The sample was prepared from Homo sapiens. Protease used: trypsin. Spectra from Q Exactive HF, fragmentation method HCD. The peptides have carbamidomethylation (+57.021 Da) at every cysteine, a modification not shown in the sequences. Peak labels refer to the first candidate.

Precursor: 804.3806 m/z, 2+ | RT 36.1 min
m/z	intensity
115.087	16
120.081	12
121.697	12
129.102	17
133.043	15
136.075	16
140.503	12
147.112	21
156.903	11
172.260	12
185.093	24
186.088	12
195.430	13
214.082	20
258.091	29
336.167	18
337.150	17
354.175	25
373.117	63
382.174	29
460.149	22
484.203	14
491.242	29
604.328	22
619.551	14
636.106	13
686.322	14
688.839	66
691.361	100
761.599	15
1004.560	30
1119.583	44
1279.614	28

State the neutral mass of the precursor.
Using (m/z − 1.00728) × 2, the mass is 1606.747 Da.

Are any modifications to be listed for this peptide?
No.

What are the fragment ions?
147.112	y1 +K
491.242	y4 +NTE
604.328	y5 +L
691.361	y6 +S
1004.560	y9 +SLL
1119.583	y10 +D
1279.614	y11 +C
688.839	y12(2+) +P
129.102	y1-H2O
214.082	b3-H2O
185.093	int. SP
258.091	int. PC
373.117	int. PCD
460.149	int. SPCD
133.043	immonium C(cam)

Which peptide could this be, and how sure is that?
{"GSSPCDSLLSLNTEK": "near certain, 99%"}

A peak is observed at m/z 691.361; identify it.
m/z 691.361 = y6; the last 6 residues (SLNTEK), charge 1+.